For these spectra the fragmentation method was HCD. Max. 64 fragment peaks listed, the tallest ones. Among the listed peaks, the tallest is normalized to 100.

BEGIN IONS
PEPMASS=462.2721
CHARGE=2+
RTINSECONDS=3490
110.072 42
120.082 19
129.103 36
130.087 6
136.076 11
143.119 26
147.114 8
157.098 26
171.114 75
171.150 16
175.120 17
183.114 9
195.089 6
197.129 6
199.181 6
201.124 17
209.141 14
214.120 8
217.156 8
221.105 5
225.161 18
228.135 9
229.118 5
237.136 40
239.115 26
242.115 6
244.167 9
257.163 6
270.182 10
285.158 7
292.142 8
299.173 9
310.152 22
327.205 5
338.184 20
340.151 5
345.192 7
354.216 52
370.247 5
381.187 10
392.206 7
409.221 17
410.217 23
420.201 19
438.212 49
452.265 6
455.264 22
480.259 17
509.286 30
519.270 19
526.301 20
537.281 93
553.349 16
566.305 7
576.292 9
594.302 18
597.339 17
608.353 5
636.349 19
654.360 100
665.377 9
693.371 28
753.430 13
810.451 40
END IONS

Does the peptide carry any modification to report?
None.

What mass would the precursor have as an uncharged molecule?
In daltons, 922.530, from (m/z − 1.00728) × 2.

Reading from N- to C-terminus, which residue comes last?
Residue: valine (V).

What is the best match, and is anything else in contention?
LGVGAATHVV
Conf.: secure
Close rivals: nothing close

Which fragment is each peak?
654.360: y7+
171.114: b2+
354.216: y3+
110.072: immonium H
810.451: y9+
143.119: a2+
310.152: ATH internal
455.264: y4+
526.301: y5+
338.184: THV internal
636.349: y7-H2O+
409.221: ATHV internal
597.339: y6+
753.430: y8+
270.182: b3+
228.135: VGA internal
299.173: y6++
292.142: ATH-H2O internal
217.156: y2+
214.120: GVG internal
345.192: b8-H2O++
285.158: GVGA internal
327.205: b4+